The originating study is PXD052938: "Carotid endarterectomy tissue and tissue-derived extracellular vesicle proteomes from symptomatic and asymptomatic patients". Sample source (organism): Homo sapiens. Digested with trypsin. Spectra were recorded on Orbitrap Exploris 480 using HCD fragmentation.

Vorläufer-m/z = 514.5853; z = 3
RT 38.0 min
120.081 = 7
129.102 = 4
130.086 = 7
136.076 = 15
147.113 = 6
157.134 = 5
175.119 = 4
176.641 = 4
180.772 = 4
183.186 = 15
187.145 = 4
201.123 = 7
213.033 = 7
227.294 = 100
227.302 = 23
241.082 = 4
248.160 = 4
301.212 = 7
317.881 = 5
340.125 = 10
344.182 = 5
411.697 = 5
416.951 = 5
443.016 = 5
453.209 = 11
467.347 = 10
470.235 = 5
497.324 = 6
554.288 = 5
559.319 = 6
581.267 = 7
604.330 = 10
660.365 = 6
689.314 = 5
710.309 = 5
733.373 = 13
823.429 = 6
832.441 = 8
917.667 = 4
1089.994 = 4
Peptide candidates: {"HSDLQEVENEITK": 0.99}
PTMs: none
Elemental formula: C64H104N18O26
Calculated mass: 1540.7369 Da
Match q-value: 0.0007
Taxon: Homo sapiens
Stretches of unproven order: H1-D3, N9-I11
Peak identities:
ion	m/z
y1-H2O	129.102
y1-NH3	130.086
y1	147.113
y2	248.160
b3	340.125
int EIT	344.182
b4	453.209
b5	581.267
y5	604.330
b12-H2O++	689.314
b6	710.309
y6	733.373
y7	832.441